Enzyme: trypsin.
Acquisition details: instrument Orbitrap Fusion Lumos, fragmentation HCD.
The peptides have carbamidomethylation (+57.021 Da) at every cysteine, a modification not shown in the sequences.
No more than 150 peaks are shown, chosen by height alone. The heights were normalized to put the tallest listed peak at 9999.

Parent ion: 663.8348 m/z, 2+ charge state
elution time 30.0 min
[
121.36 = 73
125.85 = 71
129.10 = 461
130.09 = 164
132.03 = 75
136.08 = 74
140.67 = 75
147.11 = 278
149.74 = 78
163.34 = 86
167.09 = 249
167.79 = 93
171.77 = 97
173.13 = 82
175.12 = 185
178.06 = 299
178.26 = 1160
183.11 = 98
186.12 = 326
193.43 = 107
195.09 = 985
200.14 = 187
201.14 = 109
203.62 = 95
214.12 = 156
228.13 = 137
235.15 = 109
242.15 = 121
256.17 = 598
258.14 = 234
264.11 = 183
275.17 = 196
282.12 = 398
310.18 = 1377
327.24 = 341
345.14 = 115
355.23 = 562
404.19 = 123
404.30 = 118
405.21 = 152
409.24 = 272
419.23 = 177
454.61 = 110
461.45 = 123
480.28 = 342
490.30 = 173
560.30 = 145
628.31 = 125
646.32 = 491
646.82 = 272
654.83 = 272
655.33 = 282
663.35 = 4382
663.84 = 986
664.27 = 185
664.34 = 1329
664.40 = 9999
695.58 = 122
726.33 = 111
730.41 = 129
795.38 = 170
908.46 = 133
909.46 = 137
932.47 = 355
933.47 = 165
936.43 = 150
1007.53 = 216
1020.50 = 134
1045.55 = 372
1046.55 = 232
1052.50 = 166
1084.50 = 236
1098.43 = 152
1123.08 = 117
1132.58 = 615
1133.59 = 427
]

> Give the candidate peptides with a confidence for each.
GHSLSDGLGEVQK
Chance of being right: 0.99

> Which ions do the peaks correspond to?
129.10  y1-H2O
130.09  y1-NH3
147.11  y1
167.09  a2
195.09  b2
228.13  internal GLG
258.14  y2-NH3
264.11  b3-H2O
275.17  y2
282.12  b3
560.30  y5
654.83  precursor-H2O(2+)
655.33  precursor-H2O(2+) isotope
663.84  precursor(2+)
730.41  y7
932.47  y9
933.47  y9 isotope
1045.55  y10
1046.55  y10 isotope
1052.50  b11
1132.58  y11
1133.59  y11 isotope

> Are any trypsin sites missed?
It has none.

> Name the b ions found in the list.
b2, b3 and b11.